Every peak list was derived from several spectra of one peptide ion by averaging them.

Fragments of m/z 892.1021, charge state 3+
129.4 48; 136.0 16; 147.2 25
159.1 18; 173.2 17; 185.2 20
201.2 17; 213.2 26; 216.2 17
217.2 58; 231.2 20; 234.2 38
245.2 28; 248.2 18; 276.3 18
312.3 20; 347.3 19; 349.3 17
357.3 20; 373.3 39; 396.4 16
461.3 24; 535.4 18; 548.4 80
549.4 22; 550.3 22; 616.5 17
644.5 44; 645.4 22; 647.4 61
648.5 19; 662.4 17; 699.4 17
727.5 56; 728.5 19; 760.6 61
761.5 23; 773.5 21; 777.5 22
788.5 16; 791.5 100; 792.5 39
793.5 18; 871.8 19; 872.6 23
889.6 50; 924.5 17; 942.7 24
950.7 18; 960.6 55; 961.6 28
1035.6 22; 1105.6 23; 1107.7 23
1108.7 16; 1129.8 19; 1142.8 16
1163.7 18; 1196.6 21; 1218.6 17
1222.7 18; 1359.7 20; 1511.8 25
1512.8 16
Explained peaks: 147.2 y1; 234.2 y2; 347.3 y3; 461.3 y4; 231.2 y4²⁺; 548.4 y5; 647.4 y6; 760.6 y7; 889.6 y8; 960.6 y9; 1107.7 y10; 1222.7 y11; 1511.8 y14; 942.7 y17²⁺; 357.3 b3; 644.5 b6; 791.5 b7; 396.4 b7²⁺; 1035.6 b9; 1163.7 b10; 216.2 y2-H2O; 217.2 y2-NH3; 872.6 y8-NH3; 773.5 b7-H2O; 549.4 y5 13C; 645.4 b6 13C; 648.5 y6 13C; 761.5 y7 13C; 792.5 b7 13C; 961.6 y9 13C; 1108.7 y10 13C; 1512.8 y14 13C
Proposed peptide: KLDSTVM[Oxidation]PFQSSDDFAELVSNISK [0.99]
Mods: oxidation on M7 | Formula: C116H184N28O42S | Cleavages seen: 16 of 23

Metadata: The sample analysed here came from Zea mays. How were the ions fragmented? By HCD. Expect fragment mass errors of up to 0.5 m/z.